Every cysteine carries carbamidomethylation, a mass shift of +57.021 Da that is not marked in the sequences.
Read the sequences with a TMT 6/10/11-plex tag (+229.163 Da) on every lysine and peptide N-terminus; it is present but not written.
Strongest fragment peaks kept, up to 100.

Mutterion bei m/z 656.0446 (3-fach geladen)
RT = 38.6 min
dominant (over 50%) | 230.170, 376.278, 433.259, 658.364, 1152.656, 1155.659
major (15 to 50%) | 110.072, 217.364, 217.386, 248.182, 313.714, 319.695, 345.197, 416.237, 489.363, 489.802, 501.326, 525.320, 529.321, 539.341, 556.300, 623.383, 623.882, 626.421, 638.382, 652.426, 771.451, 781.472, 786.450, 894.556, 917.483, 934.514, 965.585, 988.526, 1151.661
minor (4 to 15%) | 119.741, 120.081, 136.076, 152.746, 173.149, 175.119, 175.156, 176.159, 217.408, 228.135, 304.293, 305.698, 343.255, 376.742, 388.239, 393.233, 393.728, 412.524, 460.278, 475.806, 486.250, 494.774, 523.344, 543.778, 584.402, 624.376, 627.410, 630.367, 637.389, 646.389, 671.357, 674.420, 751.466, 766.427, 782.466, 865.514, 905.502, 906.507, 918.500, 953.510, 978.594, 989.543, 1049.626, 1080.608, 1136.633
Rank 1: LASHLNLAMCHLK
Conf.: 99%
Mods: only the fixed ones
Chemical formula: C81[13C]8H150N22[15N]2O21S2
Precursor error: +3.1 ppm
Intensity explained: 41%
Bonds covered: 11 of 12
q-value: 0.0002
Source protein: Peptidyl-prolyl cis-trans isomerase FKBP4 (Fkbp4, Q9QVC8)
Precursor neutral mass: 1965.112 Da
Stretches of unproven order: A2-S3
Peak identities:
Imm-H: 110.072
cleaved tag: 230.170
y3++: 313.714
b4++: 319.695
b1: 343.255
y1: 376.278
y4++: 393.728
b6++: 433.259
y6-NH3++: 486.250
y2: 489.363
b7++: 489.802
y6++: 494.774
b3: 501.326
b8++: 525.320
y3: 626.421
b4: 638.382
b5: 751.466
y4: 786.450
b6: 865.514
y5: 917.483
b7: 978.594
y6: 988.526
b8: 1049.626
Looks chimeric with: DALEIYK/2 at m/z 655.39, with b2 416.237, b3 529.321, y2 539.341, y3 652.426, b4 658.364, b5 771.451, y4 781.472, y5 894.556, b6 934.514, y6 965.585

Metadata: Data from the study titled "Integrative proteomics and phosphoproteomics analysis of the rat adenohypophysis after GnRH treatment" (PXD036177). Organism(s): Rattus norvegicus. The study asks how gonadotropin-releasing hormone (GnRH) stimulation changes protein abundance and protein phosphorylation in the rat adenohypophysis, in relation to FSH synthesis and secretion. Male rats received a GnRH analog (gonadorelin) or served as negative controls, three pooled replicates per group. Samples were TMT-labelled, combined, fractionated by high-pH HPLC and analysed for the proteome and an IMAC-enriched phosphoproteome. Conditions of this sample: material: adenohypophysis; multiplexed conditions: negative control and GnRH (gonadorelin) treated. Proteins were subjected to digestion with trypsin. Instrument and fragmentation method: Q Exactive HF, HCD.